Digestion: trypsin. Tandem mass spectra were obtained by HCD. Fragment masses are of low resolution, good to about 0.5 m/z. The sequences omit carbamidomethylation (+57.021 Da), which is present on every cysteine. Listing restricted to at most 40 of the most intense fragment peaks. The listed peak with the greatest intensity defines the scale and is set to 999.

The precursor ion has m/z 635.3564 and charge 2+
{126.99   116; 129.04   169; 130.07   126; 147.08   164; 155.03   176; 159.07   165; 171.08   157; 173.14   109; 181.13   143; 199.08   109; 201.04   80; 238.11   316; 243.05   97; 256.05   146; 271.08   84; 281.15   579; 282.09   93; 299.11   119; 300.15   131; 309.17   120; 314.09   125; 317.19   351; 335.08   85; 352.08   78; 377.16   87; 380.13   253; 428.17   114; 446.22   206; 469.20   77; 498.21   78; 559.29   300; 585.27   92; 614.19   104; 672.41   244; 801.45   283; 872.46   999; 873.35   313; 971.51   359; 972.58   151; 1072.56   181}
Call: [+43.0058]-GPTVAEILEGLK, moderate
Precursor neutral mass: 1268.698 Da
Explained peaks:
mz,ion
129.04,y1-H2O
147.08,y1
243.05,y2-NH3
271.08,a3
281.15,b3-H2O
299.11,b3
300.15,y3-NH3
317.19,y3
380.13,b4-H2O
428.17,y4-H2O
446.22,y4
469.20,b5
559.29,y5
585.27,y11++
672.41,y6
801.45,y7
872.46,y8
873.35,y8 isotope
971.51,y9
972.58,y9 isotope
1072.56,y10